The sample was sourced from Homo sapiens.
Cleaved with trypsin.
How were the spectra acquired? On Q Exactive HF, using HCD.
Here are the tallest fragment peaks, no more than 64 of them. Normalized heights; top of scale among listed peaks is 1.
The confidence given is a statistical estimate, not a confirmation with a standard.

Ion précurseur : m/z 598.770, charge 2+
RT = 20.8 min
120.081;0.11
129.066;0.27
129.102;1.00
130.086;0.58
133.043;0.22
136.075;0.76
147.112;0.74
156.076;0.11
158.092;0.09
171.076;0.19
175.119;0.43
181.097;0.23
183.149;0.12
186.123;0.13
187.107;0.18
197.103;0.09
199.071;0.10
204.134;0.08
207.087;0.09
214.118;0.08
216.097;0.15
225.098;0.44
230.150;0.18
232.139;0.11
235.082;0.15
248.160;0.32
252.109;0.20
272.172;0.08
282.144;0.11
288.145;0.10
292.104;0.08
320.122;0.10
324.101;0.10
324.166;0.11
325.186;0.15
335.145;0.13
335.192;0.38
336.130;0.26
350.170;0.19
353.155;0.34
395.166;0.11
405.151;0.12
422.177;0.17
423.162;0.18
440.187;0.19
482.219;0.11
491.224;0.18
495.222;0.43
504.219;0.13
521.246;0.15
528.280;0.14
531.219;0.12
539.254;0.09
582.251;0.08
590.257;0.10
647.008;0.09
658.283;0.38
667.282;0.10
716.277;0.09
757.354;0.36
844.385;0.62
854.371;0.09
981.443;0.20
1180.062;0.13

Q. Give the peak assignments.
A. 147.11 y1 +K | 248.16 y2 +T | 335.19 y3 +S | 495.22 y4 +C[+57.0215] | 658.28 y5 +Y | 757.35 y6 +V | 844.39 y7 +S | 981.44 y8 +H | 491.22 y8++ | 216.10 b2 +TN | 353.16 b3 +H | 440.19 b4 +S | 539.25 b5 +V | 129.10 y1-H2O | 130.09 y1-NH3 | 230.15 y2-H2O | 482.22 y8-H2O++ | 199.07 b2-NH3 | 335.15 b3-H2O | 336.13 b3-NH3 | 422.18 b4-H2O | 423.16 b4-NH3 | 521.25 b5-H2O | 590.26 precursor-NH3++ | 187.11 int SV | 197.10 int HS-CO | 207.09 int HS-H2O | 225.10 int HS | 252.11 int NH | 324.10 int YC[+57.0215] | 324.17 int HSV | 350.17 int SVY | 133.04 imm C(cam) | 136.08 imm Y

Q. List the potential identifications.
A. TNHSVYC[+57.0215]STK
Reliability: high

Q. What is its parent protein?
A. L-xylulose reductase (DCXR, Q7Z4W1), residues 144 to 153.